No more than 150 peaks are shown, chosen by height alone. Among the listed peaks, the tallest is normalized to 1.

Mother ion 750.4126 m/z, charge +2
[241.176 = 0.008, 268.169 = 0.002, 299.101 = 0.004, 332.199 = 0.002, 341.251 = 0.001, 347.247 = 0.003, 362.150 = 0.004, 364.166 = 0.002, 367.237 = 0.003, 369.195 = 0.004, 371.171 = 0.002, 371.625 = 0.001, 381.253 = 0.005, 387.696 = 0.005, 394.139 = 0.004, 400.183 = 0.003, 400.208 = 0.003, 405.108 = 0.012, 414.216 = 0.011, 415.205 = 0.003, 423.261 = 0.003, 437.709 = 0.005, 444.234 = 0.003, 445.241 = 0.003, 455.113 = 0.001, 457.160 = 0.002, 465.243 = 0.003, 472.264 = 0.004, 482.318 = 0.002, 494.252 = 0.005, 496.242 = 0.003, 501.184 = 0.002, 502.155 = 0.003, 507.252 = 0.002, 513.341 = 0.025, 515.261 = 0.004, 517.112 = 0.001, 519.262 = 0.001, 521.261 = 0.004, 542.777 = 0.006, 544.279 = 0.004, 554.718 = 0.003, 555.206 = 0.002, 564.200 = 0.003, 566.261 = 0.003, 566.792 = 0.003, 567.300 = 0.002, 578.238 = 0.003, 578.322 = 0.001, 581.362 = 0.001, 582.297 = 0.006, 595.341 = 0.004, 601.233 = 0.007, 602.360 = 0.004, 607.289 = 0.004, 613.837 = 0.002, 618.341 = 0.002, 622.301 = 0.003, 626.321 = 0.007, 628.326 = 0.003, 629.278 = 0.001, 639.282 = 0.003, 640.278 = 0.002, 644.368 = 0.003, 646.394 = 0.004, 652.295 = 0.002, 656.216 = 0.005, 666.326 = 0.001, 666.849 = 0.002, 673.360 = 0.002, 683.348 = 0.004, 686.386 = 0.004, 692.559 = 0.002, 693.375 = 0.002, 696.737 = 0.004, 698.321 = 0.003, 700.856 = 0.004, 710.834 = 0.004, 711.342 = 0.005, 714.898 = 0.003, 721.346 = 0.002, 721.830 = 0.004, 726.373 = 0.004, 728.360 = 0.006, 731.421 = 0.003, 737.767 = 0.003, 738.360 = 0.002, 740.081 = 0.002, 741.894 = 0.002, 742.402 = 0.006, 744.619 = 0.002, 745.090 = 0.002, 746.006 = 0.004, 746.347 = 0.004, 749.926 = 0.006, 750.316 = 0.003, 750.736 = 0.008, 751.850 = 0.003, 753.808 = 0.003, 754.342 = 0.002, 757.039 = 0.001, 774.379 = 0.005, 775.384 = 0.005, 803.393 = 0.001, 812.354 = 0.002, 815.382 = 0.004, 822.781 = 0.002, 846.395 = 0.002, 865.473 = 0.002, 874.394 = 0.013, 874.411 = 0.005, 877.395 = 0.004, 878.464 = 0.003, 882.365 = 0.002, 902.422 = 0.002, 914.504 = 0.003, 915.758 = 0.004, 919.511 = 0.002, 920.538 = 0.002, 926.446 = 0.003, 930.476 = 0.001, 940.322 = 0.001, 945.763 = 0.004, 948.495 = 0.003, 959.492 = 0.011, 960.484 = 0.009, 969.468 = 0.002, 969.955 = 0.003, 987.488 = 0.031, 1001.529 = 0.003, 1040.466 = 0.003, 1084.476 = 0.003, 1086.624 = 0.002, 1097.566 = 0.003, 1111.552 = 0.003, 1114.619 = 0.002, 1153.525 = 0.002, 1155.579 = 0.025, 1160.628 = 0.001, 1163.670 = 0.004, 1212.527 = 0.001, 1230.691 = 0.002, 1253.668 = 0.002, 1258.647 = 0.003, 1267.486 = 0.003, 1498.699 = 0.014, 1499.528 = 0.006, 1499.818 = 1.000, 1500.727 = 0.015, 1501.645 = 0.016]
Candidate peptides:
* RQEPAEYLPAVVK 0.90
Mods: none; Calculated mass: 1498.8144 Da; Matched intensity: 72%; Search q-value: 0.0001; Source protein: TonB family protein (Amuc_1864, B2UN67); Residues: 73-85; Taxon: Akkermansia muciniphila; Neutral mass: 1498.811 Da; Order not shown by the fragments: R1-E3, P4-A5, V11-K13
Peak labels:
414.22: b3
437.71: b7(2+)
494.25: b8(2+)
513.34: y5
542.78: b9(2+)
582.30: b5
683.35: a6
711.34: b6
741.89: prec-NH3(2+)
874.39: b7
959.49: a8
969.47: b8-H2O
987.49: b8
1086.62: y10
1155.58: b10
1499.82: prec

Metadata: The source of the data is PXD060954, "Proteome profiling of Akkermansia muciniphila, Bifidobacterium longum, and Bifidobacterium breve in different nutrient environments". Derived from Akkermansia muciniphila ATCC BAA-835. Recorded for this sample: strain: ATCC BAA-835; treatment: monoculture; medium: BHI base medium; material: cell pellet; time: 24 h. Protein cleavage by trypsin. Source instrument: timsTOF Pro.